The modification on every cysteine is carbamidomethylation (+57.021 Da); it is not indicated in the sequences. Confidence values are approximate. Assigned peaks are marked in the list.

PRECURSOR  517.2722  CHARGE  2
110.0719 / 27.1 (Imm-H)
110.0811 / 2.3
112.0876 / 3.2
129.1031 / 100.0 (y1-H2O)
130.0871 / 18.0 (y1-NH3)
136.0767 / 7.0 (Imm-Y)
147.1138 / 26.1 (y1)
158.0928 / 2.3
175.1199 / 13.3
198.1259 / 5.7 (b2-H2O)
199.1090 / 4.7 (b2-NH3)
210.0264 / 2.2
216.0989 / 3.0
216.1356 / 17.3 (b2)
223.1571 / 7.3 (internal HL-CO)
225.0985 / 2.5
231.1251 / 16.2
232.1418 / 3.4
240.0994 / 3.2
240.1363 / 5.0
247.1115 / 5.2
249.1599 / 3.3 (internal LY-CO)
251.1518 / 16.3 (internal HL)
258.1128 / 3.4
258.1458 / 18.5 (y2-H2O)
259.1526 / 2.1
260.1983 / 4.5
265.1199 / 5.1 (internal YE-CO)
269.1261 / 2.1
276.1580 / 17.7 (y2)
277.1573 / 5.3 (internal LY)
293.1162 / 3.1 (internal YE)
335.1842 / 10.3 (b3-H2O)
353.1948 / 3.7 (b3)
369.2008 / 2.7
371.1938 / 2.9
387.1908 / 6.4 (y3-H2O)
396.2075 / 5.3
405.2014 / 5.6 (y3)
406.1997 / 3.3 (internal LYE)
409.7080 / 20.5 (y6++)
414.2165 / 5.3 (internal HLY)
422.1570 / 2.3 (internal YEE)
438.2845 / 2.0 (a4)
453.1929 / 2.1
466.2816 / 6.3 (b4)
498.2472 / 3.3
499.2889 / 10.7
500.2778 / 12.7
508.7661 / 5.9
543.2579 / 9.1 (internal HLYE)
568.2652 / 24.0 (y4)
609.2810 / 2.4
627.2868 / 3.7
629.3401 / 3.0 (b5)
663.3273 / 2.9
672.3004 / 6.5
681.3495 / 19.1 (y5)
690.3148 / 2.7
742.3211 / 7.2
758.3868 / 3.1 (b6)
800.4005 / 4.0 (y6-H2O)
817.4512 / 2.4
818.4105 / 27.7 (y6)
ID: SKHLYEEK (0.99)
Modifications: none; Calculated monoisotopic mass: 1032.5240 Da; Precursor error: +5.6 ppm; Matched intensity: 75%; Backbone bonds with an ion: 6 of 7; Stretches of unproven order: S1-K2

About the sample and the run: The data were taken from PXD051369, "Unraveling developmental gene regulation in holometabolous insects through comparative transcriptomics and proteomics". The sample comes from Bombyx mori. Sample conditions: material: whole animal; time: egg, freshly laid (white); stage: egg. The enzyme used for digestion was trypsin. Instrument: Orbitrap Exploris 480; fragmentation: HCD.